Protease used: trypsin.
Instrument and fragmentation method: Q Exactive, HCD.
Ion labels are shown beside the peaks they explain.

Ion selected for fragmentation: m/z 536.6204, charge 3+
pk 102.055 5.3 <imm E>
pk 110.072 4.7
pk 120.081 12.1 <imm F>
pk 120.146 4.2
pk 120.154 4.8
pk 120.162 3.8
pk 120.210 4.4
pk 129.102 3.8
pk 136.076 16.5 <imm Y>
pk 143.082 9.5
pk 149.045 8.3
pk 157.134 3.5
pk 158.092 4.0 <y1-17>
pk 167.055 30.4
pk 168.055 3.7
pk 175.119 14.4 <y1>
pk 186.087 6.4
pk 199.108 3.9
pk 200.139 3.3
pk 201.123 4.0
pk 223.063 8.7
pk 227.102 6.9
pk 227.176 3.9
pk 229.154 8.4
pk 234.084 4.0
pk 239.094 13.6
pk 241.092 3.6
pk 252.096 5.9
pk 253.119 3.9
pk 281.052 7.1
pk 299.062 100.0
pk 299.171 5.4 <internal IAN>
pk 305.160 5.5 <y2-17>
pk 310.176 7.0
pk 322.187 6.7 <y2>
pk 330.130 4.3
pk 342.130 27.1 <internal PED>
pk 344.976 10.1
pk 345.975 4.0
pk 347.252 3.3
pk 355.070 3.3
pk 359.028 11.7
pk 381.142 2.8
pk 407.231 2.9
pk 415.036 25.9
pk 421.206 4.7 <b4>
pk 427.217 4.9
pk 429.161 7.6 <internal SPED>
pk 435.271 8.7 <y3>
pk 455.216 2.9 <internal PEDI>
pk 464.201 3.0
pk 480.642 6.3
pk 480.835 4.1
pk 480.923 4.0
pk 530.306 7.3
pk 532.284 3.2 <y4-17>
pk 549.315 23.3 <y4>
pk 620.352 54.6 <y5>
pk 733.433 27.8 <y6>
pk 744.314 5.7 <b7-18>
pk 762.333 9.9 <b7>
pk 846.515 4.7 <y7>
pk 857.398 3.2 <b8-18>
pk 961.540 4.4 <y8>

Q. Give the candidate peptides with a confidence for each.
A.
- LGYSPEDIIANIFR	0.99

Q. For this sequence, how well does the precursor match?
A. Expected m/z 536.6191; deviation +2.4 ppm.

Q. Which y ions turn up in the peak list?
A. y1, y2, y3, y4, y5, y6, y7 and y8.

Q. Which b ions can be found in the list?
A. b4 and b7.